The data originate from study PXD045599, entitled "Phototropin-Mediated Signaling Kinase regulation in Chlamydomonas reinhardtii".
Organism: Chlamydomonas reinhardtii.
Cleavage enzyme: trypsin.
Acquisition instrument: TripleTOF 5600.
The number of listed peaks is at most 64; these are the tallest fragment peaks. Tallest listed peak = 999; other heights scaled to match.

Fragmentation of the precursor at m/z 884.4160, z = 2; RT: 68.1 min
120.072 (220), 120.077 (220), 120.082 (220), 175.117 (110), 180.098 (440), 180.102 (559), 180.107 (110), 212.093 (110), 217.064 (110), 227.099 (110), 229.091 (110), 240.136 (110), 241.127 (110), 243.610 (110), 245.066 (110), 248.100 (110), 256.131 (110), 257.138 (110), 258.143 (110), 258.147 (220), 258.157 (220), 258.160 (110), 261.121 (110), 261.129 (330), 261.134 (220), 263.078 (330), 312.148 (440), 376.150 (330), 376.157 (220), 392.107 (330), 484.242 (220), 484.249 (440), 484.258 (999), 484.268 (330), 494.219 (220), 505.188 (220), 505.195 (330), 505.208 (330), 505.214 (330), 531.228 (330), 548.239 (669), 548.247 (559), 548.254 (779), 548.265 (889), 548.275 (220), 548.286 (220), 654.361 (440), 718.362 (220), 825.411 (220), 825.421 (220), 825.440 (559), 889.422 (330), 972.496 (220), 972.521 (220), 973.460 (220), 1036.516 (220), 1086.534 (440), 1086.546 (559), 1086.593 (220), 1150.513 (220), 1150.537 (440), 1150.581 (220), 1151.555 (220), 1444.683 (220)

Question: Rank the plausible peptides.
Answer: IM[+15.9949]DEINFGNGLPEM[+15.9949]R (0.99)

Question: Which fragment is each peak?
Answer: {"120.082": "immonium F", "175.117": "y1", "258.157": "y2-CH4SO", "261.129": "b2", "376.150": "b3", "484.249": "y4-CH4SO", "505.195": "b4", "531.228": "y4-NH3", "548.247": "y4", "654.361": "y6-CH4SO", "718.362": "y6", "825.421": "y8-CH4SO", "889.422": "y8", "972.496": "y9-CH4SO", "1086.534": "y10-CH4SO", "1150.537": "y10"}

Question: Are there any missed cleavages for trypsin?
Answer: Zero missed sites.

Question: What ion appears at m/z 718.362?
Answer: m/z 718.362 is assigned as y6, that is, the last 6 residues (GLPEMR), charge 1+.

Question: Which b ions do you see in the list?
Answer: b2, b3 and b4.